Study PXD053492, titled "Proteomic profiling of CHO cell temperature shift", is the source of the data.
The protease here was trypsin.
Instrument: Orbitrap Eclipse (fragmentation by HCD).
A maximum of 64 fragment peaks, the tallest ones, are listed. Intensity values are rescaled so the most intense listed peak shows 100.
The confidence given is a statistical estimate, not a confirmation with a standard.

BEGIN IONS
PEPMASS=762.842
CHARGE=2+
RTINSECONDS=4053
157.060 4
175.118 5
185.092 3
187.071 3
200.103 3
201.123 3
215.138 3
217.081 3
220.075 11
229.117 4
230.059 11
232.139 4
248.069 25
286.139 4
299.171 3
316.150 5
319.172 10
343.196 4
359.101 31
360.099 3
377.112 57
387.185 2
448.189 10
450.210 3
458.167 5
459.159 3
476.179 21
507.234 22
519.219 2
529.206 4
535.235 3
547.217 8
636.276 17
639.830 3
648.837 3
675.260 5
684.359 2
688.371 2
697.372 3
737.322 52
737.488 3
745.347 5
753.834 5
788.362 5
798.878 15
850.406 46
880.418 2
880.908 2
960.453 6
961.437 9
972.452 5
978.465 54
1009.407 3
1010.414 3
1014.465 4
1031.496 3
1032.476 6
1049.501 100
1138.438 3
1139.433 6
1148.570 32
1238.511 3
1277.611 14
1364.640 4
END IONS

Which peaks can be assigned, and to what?
y1	175.118
y2	232.139
y3	319.172
y4	450.210
y5	507.234
y6	636.276
y7	737.322
y8	850.406
y9	978.465
y10	1049.501
y11	1148.570
y12	1277.611
y13	1364.640
b2	248.069
b3	377.112
b4	476.179
b5	547.217
b7	788.362
y9-H2O	960.453
y9-NH3	961.437
y10-H2O	1031.496
y10-NH3	1032.476
b2-H2O	230.059
b3-H2O	359.101
b4-H2O	458.167
b5-H2O	529.206
a2	220.075
a5	519.219
prec-H2O²⁺	753.834
int(EG)	187.071
int(AQ)	200.103
int(EV-CO)	201.123
int(LT)	215.138
int(SE)	217.081
int(EV)	229.117
int(VAQ)	299.171
int(SEV)	316.150
int(QLT)	343.196
int(SEVA)	387.185

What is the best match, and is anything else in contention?
C[Carbamidomethyl]SEVAQLTEGMSGR
Est. probability: 99%